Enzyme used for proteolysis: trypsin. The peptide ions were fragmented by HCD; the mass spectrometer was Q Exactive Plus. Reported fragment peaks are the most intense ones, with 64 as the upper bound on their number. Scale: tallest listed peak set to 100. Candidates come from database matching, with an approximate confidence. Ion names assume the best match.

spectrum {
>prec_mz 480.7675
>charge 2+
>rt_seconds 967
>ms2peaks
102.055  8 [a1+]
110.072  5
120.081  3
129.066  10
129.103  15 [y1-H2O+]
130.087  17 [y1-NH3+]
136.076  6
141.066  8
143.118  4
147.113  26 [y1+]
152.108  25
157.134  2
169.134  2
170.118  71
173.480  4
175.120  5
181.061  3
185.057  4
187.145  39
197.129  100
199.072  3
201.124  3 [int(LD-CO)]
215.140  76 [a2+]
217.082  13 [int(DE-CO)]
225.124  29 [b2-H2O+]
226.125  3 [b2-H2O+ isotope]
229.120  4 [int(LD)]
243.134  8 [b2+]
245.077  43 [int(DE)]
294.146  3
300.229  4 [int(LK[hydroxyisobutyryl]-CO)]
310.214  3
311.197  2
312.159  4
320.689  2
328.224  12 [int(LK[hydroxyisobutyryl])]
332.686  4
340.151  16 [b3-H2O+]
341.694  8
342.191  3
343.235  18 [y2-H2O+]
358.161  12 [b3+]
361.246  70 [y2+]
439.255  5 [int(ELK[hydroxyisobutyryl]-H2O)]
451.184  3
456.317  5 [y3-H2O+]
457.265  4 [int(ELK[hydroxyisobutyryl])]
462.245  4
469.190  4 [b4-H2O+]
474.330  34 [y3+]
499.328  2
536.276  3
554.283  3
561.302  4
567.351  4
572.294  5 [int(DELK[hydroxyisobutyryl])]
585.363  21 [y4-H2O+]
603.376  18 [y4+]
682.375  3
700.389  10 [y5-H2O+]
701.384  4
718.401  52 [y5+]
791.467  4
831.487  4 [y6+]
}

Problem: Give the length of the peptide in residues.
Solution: Peptide length = 7 residues.

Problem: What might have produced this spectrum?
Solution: ELDELK[hydroxyisobutyryl]K
Estimated confidence: 90%

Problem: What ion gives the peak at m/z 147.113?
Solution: The ion at m/z 147.113 is y1+, corresponding to the last residue (K), charge 1+.

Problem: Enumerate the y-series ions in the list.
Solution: y1, y2, y3, y4, y5 and y6.

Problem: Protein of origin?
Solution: Sodium/potassium-transporting ATPase subunit alpha-2 (Atp1a2, Q6PIE5), residues 29 to 35.

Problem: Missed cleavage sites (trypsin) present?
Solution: None present.